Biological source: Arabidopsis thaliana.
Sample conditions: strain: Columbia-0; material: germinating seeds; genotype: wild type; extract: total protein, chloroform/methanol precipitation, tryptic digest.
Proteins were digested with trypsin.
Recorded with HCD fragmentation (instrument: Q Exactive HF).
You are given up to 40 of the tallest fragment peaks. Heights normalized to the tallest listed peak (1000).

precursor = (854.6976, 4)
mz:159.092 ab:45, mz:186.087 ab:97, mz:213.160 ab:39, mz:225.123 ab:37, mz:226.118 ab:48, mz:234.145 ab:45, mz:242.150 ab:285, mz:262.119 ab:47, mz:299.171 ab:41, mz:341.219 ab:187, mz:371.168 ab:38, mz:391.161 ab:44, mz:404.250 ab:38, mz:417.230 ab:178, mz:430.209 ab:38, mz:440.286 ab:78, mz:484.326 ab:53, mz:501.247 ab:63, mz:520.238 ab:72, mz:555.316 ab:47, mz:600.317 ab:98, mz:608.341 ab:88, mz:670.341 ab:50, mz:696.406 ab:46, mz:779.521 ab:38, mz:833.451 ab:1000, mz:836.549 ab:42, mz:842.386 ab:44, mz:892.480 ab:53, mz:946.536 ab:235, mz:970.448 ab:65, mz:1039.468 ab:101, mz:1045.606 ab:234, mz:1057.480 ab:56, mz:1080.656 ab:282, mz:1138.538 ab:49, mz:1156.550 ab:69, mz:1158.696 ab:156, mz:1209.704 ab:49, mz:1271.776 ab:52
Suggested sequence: IQVVDDN[Deamidated]GQSVFNEQVGQGQIIVIPQGFAVSK at M+1 (80%)
Precursor neutral mass: 3414.761 Da (M+1 peak)
Fragment ions:
234.145 → y2
404.250 → y4
608.341 → y6
833.451 → y8
417.230 → y8(2+)
946.536 → y9
1045.606 → y10
1158.696 → y11
1271.776 → y12
242.150 → b2
341.219 → b3
440.286 → b4
555.316 → b5
670.341 → b6
842.386 → b8
970.448 → b9
1057.480 → b10
1156.550 → b11
225.123 → b2-NH3
1039.468 → b10-H2O
1138.538 → b11-H2O
186.087 → int. GQ
213.160 → int. IV
226.118 → int. PQ
262.119 → int. FN
299.171 → int. GQI
371.168 → int. GQGQ
391.161 → int. FNE
430.209 → int. PQGF
501.247 → int. PQGFA
600.317 → int. PQGFAV